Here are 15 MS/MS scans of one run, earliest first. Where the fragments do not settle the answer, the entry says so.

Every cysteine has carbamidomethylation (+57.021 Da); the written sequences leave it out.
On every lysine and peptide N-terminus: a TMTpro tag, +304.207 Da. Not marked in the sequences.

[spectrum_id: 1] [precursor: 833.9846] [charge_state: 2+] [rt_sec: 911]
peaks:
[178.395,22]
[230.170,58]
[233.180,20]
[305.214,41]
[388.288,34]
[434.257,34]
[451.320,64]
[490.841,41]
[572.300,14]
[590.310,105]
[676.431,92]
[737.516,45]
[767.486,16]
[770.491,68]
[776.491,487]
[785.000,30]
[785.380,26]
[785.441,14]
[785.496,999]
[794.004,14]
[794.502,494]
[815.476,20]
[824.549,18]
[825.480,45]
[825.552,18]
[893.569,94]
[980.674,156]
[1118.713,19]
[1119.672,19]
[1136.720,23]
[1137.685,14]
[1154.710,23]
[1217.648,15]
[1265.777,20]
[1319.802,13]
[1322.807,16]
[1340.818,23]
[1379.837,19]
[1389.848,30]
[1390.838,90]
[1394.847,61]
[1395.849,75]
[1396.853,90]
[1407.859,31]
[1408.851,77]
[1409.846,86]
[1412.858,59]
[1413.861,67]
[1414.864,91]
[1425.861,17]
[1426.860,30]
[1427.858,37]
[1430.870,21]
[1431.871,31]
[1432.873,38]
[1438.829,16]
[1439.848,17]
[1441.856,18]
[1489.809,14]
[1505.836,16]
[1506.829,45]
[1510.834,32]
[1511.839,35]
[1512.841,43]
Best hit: KSS(ph)AGPK
Est. probability: 90%
Mods: phosphorylation on S3; Cleavages seen: 4 of 6
Interpreted peaks:
451.320,y1
676.431,y4
737.516,b1
824.549,b2
893.569,b3-H3PO4
785.000,precursor-H3PO4^2
825.480,precursor-NH3^2
305.214,tag ion
825.552,b2 13C

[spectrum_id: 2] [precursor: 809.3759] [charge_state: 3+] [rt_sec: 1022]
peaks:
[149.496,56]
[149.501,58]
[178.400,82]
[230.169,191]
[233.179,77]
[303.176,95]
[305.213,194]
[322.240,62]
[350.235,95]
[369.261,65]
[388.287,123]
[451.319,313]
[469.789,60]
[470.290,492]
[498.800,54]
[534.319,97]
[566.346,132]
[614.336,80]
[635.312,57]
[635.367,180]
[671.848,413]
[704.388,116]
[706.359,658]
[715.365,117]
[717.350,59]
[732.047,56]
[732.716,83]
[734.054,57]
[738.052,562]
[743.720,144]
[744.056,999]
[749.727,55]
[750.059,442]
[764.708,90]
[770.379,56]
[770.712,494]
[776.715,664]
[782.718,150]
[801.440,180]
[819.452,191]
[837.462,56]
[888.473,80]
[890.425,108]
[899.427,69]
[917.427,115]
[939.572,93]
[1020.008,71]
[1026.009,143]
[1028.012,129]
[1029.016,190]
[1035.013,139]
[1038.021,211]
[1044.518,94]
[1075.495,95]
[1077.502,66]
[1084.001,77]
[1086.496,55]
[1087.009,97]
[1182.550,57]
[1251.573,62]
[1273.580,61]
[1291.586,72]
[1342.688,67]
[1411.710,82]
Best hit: KSDGACDS(ph)PSS(ph)DK
Est. probability: 95%
Mods: phosphorylation on S8 and phosphorylation on S11; Cleavages seen: 9 of 12
Interpreted peaks:
451.319,y1
566.346,y2
917.427,y5
369.261,b1^2
939.572,b3
470.290,b3^2
498.800,b4^2
534.319,b5^2
614.336,b6^2
1342.688,b7
671.848,b7^2
635.367,y3-H3PO4
819.452,y5-H3PO4
1411.710,b8-H3PO4
706.359,b8-H3PO4^2
776.715,precursor-H3PO4^3
305.213,tag ion

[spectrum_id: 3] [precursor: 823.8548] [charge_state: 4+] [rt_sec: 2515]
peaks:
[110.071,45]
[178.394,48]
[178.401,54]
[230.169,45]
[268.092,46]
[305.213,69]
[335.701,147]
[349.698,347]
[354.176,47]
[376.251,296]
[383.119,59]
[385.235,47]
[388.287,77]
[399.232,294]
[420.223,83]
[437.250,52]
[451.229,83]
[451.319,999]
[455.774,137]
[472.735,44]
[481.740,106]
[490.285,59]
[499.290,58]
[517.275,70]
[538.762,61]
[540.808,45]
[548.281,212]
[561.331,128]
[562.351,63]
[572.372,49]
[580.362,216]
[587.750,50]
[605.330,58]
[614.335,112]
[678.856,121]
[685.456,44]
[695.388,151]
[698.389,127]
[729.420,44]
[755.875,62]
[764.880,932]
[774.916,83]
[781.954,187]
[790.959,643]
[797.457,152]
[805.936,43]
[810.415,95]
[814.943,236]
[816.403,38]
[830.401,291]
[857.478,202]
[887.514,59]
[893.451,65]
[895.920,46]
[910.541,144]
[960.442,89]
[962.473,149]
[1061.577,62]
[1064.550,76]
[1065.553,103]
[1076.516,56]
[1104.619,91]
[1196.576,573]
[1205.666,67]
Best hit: QQHVISTEEGDMMETNS(ph)T(ph)DDEK
Est. probability: 85%
Could also be: QQHVISTEEGDMMET(ph)NST(ph)DDEK (confidence 5%)
Same sequence; the site is what is uncertain.
Mods: phosphorylation on S17 and phosphorylation on T18; Cleavages seen: 15 of 21
Interpreted peaks for the first candidate:
451.319,y1
580.362,y2
695.388,y3
810.415,y4
561.331,b2
698.389,b3
349.698,b3^2
797.457,b4
399.232,b4^2
910.541,b5
455.774,b5^2
499.290,b6^2
614.335,b8^2
678.856,b9^2
764.880,b11^2
830.401,b12^2
895.920,b13^2
960.442,b14^2
562.351,y2-H2O
893.451,y5-H3PO4
587.750,y7-H3PO4^2
490.285,b6-H2O^2
540.808,b7-H2O^2
605.330,b8-H2O^2
755.875,b11-H2O^2
437.250,int. HVIS
110.071,imm H
305.213,tag ion

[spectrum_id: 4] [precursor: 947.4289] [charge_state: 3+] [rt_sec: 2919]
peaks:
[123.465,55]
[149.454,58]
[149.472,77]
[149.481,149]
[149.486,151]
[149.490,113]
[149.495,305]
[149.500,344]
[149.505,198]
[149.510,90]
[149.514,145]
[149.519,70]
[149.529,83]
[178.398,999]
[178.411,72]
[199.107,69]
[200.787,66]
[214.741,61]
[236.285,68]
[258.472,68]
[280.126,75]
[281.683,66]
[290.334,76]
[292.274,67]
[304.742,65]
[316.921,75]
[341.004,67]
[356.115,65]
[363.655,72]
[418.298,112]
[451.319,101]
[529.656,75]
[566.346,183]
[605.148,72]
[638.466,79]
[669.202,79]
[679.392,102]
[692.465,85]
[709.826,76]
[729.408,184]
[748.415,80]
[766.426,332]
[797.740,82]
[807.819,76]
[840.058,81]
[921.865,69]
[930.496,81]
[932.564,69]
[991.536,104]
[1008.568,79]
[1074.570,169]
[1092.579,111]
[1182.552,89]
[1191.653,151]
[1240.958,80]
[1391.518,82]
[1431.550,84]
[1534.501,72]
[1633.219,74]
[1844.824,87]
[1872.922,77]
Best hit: LSSSSPGATVS(ph)PSSS(ph)DAEYDK
Est. probability: 20%
Could also be: LSSSSPGATVS(ph)PSS(ph)SDAEYDK (confidence 20%); LSSSSPGATVS(ph)PS(ph)SSDAEYDK (confidence 15%); LSSSSPGATVSPSS(ph)S(ph)DAEYDK (confidence 10%)
Same sequence; the site is what is uncertain.
Interpreted peaks for the first candidate:
451.319,y1
566.346,y2
729.408,y3
418.298,b1
679.392,b4
766.426,b5
991.536,b8
1092.579,b9
1191.653,b10
748.415,b5-H2O
1074.570,b9-H2O

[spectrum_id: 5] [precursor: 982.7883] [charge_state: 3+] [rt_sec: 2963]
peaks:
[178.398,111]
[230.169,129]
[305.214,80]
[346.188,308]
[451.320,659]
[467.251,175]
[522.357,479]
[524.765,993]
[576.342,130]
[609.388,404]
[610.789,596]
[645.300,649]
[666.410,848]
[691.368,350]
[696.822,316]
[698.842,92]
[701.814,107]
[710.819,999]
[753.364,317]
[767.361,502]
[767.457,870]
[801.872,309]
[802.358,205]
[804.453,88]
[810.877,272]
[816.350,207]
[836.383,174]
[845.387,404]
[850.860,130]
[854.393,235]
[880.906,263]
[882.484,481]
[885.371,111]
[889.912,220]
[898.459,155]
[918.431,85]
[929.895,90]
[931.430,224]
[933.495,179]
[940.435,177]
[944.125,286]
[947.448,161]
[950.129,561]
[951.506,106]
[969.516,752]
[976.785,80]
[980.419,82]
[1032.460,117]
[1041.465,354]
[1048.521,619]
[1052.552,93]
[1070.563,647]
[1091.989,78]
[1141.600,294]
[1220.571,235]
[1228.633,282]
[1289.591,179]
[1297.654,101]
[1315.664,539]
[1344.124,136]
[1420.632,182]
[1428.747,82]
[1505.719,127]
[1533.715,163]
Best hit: RDDIEDGDS(ph)MISSATSDTGSAK
Est. probability: 99%
Mods: phosphorylation on S9; Cleavages seen: 18 of 21
Interpreted peaks:
451.320,y1
522.357,y2
609.388,y3
666.410,y4
767.457,y5
882.484,y6
969.516,y7
1070.563,y8
1141.600,y9
1228.633,y10
1315.664,y11
1428.747,y12
576.342,b2
691.368,b3
346.188,b3^2
804.453,b4
933.495,b5
467.251,b5^2
1048.521,b6
524.765,b6^2
1220.571,b8
610.789,b8^2
816.350,b11^2
951.506,y7-H2O
1052.552,y8-H2O
1297.654,y11-H2O
1289.591,b9-H3PO4
645.300,b9-H3PO4^2
1420.632,b10-H3PO4
710.819,b10-H3PO4^2
1533.715,b11-H3PO4
767.361,b11-H3PO4^2
810.877,b12-H3PO4^2
850.860,b12-H2O^2
854.393,b13-H3PO4^2
889.912,b14-H3PO4^2
929.895,b14-H2O^2
940.435,b15-H3PO4^2
980.419,b15-H2O^2
1041.465,b17-H3PO4^2
1091.989,b18-H3PO4^2
950.129,precursor-H3PO4^3
976.785,precursor-H2O^3
305.214,tag ion

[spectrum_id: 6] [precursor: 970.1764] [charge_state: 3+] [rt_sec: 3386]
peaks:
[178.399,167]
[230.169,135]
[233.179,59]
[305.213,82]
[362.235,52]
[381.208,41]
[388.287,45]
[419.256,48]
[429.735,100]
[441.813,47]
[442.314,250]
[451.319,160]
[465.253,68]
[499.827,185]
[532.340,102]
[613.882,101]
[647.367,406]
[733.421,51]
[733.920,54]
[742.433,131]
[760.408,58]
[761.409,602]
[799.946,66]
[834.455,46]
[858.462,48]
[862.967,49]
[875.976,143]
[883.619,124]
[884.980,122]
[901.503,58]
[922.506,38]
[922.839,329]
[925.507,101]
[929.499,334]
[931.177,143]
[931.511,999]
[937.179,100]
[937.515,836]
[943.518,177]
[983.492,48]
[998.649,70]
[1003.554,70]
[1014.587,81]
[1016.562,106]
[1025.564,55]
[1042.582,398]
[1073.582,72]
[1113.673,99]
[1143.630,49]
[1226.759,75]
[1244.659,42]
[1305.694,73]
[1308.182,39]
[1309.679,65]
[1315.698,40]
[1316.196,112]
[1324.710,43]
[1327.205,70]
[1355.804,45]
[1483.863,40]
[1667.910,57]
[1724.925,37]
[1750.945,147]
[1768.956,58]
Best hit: GGIDNPAITS(ph)DQELDDKK
Est. probability: 99%
Mods: phosphorylation on S10; Cleavages seen: 17 of 17
Interpreted peaks:
451.319,y1
883.619,y2
442.314,y2^2
998.649,y3
499.827,y3^2
1113.673,y4
1226.759,y5
613.882,y5^2
1355.804,y6
1483.863,y7
742.433,y7^2
799.946,y8^2
362.235,b1
419.256,b2
532.340,b3
647.367,b4
761.409,b5
858.462,b6
929.499,b7
1042.582,b8
1143.630,b9
733.421,y7-H2O^2
733.920,y7-NH3^2
1667.910,y9-H3PO4
834.455,y9-H3PO4^2
1768.956,y10-H3PO4
884.980,y10-H3PO4^2
1025.564,b8-NH3
901.503,a7
1014.587,a8
937.515,precursor-H3PO4^3
305.213,tag ion

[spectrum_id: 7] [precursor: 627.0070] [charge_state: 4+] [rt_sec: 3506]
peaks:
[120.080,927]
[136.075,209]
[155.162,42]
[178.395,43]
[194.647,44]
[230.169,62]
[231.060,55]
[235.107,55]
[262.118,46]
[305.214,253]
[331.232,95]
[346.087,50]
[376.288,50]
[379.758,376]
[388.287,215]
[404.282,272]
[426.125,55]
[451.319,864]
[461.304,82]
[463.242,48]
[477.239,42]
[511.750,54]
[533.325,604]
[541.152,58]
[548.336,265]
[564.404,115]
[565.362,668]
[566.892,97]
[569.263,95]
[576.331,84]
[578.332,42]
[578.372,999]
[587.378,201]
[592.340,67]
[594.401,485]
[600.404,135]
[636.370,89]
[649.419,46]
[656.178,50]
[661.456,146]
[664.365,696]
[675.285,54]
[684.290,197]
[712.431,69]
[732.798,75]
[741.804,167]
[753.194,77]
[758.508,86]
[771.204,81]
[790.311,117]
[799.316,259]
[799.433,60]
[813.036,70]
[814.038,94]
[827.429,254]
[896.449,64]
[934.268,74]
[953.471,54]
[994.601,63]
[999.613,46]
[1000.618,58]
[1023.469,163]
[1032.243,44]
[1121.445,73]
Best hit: VEMYS(ph)GS(ph)DDDDDFNK
Est. probability: 99%
Mods: phosphorylation on S5 and phosphorylation on S7; Cleavages seen: 7 of 14
Interpreted peaks:
451.319,y1
565.362,y2
712.431,y3
404.282,b1
533.325,b2
664.365,b3
827.429,b4
548.336,y2-NH3
896.449,b5-H3PO4
953.471,b6-H3PO4
376.288,a1
636.370,a3
799.433,a4
231.060,int. DD
262.118,int. FN
346.087,int. DDD
120.080,imm F
136.075,imm Y
305.214,tag ion

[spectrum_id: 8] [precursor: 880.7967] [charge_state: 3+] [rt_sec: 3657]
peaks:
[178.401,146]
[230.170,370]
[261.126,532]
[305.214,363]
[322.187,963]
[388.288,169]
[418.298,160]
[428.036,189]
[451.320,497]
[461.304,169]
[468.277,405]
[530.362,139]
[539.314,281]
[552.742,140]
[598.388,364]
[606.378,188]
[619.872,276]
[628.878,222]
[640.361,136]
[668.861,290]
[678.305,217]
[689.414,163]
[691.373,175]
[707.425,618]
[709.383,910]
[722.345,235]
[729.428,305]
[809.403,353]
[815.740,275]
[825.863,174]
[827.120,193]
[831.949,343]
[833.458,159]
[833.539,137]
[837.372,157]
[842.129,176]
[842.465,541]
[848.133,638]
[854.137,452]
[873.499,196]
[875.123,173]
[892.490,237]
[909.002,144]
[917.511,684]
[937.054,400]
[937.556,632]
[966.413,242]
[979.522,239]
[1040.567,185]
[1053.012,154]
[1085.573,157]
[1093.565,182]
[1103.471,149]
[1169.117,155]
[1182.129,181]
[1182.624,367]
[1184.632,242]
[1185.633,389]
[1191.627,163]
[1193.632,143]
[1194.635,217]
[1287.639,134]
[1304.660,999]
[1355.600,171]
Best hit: YATS(ph)PKPNNSYMFK
Est. probability: 99%
Mods: phosphorylation on S4; Cleavages seen: 11 of 13
Interpreted peaks:
451.320,y1
598.388,y2
729.428,y3
892.490,y4
979.522,y5
1093.565,y6
1304.660,y8
917.511,y10^2
468.277,b1
539.314,b2
640.361,b3
668.861,b6^2
1287.639,y8-NH3
909.002,y10-NH3^2
709.383,b4-H3PO4
619.872,b6-H3PO4^2
848.133,precursor-H3PO4^3
875.123,precursor-NH3^3
305.214,tag ion

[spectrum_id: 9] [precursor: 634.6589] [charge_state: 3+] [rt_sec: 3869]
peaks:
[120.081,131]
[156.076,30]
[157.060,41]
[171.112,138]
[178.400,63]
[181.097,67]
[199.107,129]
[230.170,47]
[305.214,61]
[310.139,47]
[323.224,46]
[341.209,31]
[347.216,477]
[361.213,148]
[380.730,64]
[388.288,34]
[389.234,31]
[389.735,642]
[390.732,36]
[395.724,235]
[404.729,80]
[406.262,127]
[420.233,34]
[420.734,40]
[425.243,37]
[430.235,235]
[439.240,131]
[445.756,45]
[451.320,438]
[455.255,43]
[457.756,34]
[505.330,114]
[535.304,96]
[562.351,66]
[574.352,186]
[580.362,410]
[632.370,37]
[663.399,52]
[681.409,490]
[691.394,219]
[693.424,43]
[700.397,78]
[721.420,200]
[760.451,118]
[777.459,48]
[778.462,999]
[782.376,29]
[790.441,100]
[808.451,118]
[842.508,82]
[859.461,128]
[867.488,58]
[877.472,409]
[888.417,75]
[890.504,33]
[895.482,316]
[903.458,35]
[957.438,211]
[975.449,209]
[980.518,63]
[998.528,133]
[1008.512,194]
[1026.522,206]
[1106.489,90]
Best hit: TVS(ph)FSSMPTEK
Est. probability: 99%
Mods: phosphorylation on S3; Cleavages seen: 7 of 10
Interpreted peaks:
451.320,y1
580.362,y2
681.409,y3
341.209,y3^2
778.462,y4
389.735,y4^2
455.255,y5^2
406.262,b1
505.330,b2
562.351,y2-H2O
663.399,y3-H2O
760.451,y4-H2O
380.730,y4-H2O^2
574.352,b3-H3PO4
721.420,b4-H3PO4
808.451,b5-H3PO4
888.417,b5-H2O
895.482,b6-H3PO4
975.449,b6-H2O
1026.522,b7-H3PO4
1106.489,b7-H2O
171.112,int. PT-CO
181.097,int. PT-H2O
199.107,int. PT
120.081,imm F
305.214,tag ion

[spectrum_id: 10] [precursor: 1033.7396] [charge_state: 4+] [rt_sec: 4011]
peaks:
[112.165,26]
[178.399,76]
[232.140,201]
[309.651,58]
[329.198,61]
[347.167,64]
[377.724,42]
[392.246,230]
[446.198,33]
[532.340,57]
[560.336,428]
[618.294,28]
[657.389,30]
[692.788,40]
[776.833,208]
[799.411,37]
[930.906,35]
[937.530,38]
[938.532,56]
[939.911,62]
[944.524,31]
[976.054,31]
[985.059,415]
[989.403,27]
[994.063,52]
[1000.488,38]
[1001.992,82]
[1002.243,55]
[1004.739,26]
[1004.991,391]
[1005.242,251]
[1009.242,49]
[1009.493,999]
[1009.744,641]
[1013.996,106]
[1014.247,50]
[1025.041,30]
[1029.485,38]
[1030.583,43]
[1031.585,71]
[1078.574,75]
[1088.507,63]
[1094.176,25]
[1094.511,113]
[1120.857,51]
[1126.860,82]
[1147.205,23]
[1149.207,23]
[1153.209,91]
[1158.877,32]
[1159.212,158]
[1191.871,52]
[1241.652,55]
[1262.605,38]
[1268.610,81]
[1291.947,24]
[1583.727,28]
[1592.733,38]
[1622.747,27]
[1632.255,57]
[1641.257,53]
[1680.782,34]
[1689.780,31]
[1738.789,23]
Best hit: SPAPPPPAVFPAARPEPGDGLSS(ph)PAGGSYETGDRDDGR
Est. probability: 80%
Could also be: SPAPPPPAVFPAARPEPGDGLS(ph)SPAGGSYETGDRDDGR (confidence 10%)
Same sequence; the site is what is uncertain.
Interpreted peaks for the first candidate:
232.140,y2
347.167,y3
618.294,y5
309.651,y5^2
446.198,y8^2
692.788,y13^2
776.833,y15^2
392.246,b1
560.336,b3
657.389,b4
1078.574,b19^2
1262.605,b35^3
939.911,y19-H3PO4^2
1241.652,b23-H3PO4^2
532.340,a3
1009.242,precursor-H3PO4^4
1029.485,precursor-NH3^4

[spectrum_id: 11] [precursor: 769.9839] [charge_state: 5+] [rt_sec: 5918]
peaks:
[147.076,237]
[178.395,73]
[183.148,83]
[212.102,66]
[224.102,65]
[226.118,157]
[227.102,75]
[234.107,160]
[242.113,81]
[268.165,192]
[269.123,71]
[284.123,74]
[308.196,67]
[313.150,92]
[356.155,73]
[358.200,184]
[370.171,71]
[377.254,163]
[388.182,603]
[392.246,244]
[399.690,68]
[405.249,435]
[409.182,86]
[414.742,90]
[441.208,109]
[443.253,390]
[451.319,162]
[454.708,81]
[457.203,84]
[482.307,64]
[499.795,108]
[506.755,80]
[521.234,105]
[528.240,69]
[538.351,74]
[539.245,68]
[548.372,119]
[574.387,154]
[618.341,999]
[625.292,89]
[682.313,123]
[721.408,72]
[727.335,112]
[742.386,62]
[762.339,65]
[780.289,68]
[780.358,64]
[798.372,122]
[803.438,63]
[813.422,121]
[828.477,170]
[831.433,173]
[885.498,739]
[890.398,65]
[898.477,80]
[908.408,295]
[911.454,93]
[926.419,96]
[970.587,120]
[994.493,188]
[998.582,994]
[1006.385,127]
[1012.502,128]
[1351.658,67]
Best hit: SPEPLGLPQSQSAQALTPPPIPNGSAPEGPAS(ph)PGSQ
Est. probability: 90%
Mods: phosphorylation on S32; Cleavages seen: 10 of 35
Interpreted peaks:
147.076,y1
234.107,y2
388.182,y4
780.289,y8
1006.385,y10
392.246,b1
618.341,b3
828.477,b5
885.498,b6
998.582,b7
370.171,y4-H2O
457.203,y5-H3PO4
528.240,y6-H3PO4
625.292,y7-H3PO4
682.313,y8-H3PO4
908.408,y10-H3PO4
970.587,a7
212.102,int. PN
224.102,int. PGS-H2O
226.118,int. PQ
227.102,int. PE
242.113,int. PGS
268.165,int. PLG
269.123,int. PNG
284.123,int. PEG
308.196,int. PPI
313.150,int. PQS
356.155,int. PNGS
405.249,int. PPPI
441.208,int. PQSQ

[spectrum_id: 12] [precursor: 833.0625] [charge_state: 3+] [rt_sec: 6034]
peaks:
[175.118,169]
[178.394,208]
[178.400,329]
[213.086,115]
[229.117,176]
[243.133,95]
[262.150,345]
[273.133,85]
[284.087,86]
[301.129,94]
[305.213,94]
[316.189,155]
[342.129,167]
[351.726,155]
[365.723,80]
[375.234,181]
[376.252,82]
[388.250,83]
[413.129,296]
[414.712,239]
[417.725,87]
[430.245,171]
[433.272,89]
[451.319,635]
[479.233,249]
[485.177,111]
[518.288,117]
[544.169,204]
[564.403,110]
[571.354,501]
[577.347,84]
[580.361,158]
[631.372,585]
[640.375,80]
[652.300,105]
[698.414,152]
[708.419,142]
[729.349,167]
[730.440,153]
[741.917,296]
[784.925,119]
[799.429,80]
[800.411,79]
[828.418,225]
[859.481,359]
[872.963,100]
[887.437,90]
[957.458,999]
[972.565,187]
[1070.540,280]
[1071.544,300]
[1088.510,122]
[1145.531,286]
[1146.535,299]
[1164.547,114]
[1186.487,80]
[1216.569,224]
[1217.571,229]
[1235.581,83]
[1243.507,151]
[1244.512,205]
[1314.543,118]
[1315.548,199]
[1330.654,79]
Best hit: SGS(ph)IVELIAGGGSSCS(ph)PVLSR
Est. probability: 45%
Could also be: S(ph)GSIVELIAGGGSSCS(ph)PVLSR (confidence 40%)
Same sequence; the site is what is uncertain.
Interpreted peaks for the first candidate:
175.118,y1
262.150,y2
375.234,y3
571.354,y5
1186.487,y11
1243.507,y12
1314.543,y13
729.349,b4
828.418,b5
957.458,b6
1070.540,b7
640.375,y6-H3PO4
887.437,y8-H3PO4
1088.510,y11-H3PO4
1145.531,y12-H3PO4
1216.569,y13-H3PO4
518.288,b3-H3PO4
631.372,b4-H3PO4
730.440,b5-H3PO4
859.481,b6-H3PO4
972.565,b7-H3PO4
229.117,int. VE
243.133,int. EL
305.213,tag ion
1071.544,b7 13C
1146.535,y12-H3PO4 13C
1217.571,y13-H3PO4 13C
1244.512,y12 13C

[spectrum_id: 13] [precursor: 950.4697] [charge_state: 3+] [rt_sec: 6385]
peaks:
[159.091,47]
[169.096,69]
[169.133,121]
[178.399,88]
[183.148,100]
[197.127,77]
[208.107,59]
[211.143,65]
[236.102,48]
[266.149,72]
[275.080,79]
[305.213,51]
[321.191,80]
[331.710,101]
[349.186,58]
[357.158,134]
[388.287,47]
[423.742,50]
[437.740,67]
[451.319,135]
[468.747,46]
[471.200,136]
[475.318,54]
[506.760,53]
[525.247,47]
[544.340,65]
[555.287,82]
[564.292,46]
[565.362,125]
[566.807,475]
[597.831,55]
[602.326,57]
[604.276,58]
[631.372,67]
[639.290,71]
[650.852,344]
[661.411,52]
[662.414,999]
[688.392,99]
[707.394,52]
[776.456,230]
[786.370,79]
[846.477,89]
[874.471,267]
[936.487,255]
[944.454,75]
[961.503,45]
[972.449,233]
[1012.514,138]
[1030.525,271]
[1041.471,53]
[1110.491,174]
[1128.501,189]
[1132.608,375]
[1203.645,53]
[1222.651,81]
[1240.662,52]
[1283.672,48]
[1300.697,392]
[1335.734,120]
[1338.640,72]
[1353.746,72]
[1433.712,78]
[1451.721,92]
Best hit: GLS(ph)SGWSS(ph)PLLPAPVCNPNK
Est. probability: 70%
Could also be: GLSS(ph)GWSS(ph)PLLPAPVCNPNK (confidence 25%)
Same sequence; the site is what is uncertain.
Interpreted peaks for the first candidate:
451.319,y1
565.362,y2
662.414,y3
331.710,y3^2
776.456,y4
936.487,y5
468.747,y5^2
1132.608,y7
566.807,y7^2
1203.645,y8
602.326,y8^2
1300.697,y9
650.852,y9^2
707.394,y10^2
475.318,b2
786.370,b5
972.449,b6
1283.672,y9-NH3
544.340,b3-H3PO4
631.372,b4-H3PO4
688.392,b5-H3PO4
874.471,b6-H3PO4
961.503,b7-H3PO4
1041.471,b7-H2O
1128.501,b8-H3PO4
1338.640,b10-H3PO4
1451.721,b11-H3PO4
944.454,a6
169.096,int. PA
169.133,int. PV-CO
183.148,int. PL-CO
197.127,int. PV
211.143,int. PL
266.149,int. PAP
275.080,int. CN
357.158,int. PVC
471.200,int. PVCN
525.247,int. PAPVC
639.290,int. PAPVCN
159.091,imm W
305.213,tag ion

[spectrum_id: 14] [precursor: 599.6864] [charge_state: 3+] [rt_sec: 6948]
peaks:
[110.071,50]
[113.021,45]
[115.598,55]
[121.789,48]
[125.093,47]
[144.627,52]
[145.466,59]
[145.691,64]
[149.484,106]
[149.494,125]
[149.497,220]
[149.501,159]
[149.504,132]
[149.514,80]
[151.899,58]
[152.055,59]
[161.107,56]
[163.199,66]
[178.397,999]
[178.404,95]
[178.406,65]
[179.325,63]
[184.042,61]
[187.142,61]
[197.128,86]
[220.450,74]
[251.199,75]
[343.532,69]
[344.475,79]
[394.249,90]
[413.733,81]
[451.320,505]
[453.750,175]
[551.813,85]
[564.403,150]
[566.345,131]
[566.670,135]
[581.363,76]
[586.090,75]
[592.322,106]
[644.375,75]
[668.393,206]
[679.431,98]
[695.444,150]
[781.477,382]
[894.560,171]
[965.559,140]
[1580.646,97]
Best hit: LYSILGT(ph)TLK
Est. probability: 50%
Could also be: LYSILGTT(ph)LK (confidence 45%)
Same sequence; the site is what is uncertain.
Interpreted peaks for the first candidate:
451.320,y1
564.403,y2
581.363,b2
668.393,b3
781.477,b4
894.560,b5

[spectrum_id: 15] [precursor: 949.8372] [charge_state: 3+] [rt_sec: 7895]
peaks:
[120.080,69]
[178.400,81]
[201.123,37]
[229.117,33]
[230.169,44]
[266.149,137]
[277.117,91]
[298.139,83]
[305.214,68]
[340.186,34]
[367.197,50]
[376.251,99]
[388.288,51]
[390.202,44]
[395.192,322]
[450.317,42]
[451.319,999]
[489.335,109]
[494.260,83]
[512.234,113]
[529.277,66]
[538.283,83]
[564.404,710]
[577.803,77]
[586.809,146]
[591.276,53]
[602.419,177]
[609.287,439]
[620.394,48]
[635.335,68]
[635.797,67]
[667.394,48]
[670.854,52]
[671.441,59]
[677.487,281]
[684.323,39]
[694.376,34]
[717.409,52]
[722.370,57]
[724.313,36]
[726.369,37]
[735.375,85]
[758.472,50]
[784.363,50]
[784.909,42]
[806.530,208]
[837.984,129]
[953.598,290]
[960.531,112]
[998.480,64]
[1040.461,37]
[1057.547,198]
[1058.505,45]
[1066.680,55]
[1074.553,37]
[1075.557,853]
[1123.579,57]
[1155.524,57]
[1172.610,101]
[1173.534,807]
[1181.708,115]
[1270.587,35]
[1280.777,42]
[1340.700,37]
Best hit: ALLS(ph)SSDDPPAEVDIFELLK
Est. probability: 50%
Could also be: ALLSS(ph)SDDPPAEVDIFELLK (confidence 35%); ALLSSS(ph)DDPPAEVDIFELLK (confidence 10%)
Same sequence; the site is what is uncertain.
Interpreted peaks for the first candidate:
451.319,y1
564.404,y2
677.487,y3
806.530,y4
953.598,y5
1066.680,y6
1181.708,y7
1280.777,y8
837.984,y12^2
376.251,b1
489.335,b2
602.419,b3
1058.505,b7
1173.534,b8
1270.587,b9
1074.553,y17-H3PO4^2
671.441,b4-H3PO4
758.472,b5-H3PO4
960.531,b7-H3PO4
1075.557,b8-H3PO4
1155.524,b8-H2O
1172.610,b9-H3PO4
1340.700,b11-H3PO4
201.123,int. EV-CO
229.117,int. EV
266.149,int. PPA
277.117,int. FE
298.139,int. PAE
390.202,int. IFE
395.192,int. PPAE
494.260,int. PPAEV
512.234,int. PAEVD
609.287,int. PPAEVD
120.080,imm F
305.214,tag ion

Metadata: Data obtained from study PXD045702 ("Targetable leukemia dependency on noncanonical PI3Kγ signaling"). Species of origin: Homo sapiens. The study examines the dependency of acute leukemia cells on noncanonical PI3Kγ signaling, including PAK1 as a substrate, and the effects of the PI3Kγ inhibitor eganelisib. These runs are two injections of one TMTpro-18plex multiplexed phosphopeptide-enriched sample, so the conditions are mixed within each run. Experimental condition: extract: phosphopeptide enrichment (Fe-NTA). Proteins were cut into peptides with trypsin. Spectra were recorded on Orbitrap Fusion Lumos using HCD fragmentation.